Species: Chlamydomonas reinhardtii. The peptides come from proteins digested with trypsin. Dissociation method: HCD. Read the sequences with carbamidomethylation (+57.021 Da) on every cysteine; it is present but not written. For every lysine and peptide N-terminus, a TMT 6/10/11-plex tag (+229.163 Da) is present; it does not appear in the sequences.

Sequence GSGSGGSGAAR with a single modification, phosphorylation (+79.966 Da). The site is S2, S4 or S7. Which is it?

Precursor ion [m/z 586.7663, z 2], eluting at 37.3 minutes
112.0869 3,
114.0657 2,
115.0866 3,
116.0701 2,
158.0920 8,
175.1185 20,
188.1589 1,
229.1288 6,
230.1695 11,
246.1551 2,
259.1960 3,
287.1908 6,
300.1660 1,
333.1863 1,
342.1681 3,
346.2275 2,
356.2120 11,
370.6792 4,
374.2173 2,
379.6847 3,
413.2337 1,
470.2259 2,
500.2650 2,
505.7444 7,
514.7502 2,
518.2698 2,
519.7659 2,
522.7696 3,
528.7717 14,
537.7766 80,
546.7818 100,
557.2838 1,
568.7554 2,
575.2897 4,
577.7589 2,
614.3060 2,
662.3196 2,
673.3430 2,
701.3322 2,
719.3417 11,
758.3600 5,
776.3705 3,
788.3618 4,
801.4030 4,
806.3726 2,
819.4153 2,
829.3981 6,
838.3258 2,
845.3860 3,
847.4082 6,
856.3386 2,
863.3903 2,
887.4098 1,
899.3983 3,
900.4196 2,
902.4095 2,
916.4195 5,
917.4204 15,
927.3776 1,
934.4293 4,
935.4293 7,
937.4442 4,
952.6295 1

Site: S2. Peptide: GS[+79.9663]GSGGSGAAR. The ions y8+ at 662.3196 and y9+ at 719.3417 fit S2 and not S4. Modification at S2 explains y8+ at 662.3196 and y9+ at 719.3417; modification at S7 does not.

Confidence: 99%
Identified fragments:
immonium R-NH3 112.09
y1-NH3+ 158.09
y1+ 175.12
y2-NH3+ 229.13
intact tag 230.17
y2+ 246.16
a1+ 259.20
b1+ 287.19
y3-NH3+ 300.17
b2-H3PO4+ 356.21
y4+ 374.22
b3-H3PO4+ 413.23
b4-H3PO4+ 500.27
y6+ 518.27
precursor-H3PO4++ 537.78
b5-H3PO4+ 557.28
y7+ 575.29
precursor-H2O++ 577.76
b6-H3PO4+ 614.31
y8+ 662.32
b7-H3PO4+ 701.33
y9+ 719.34
b8-H3PO4+ 758.36
y10-H3PO4+ 788.36
b9-H3PO4+ 829.40
b8-H2O+ 838.33
b8+ 856.34
b9+ 927.38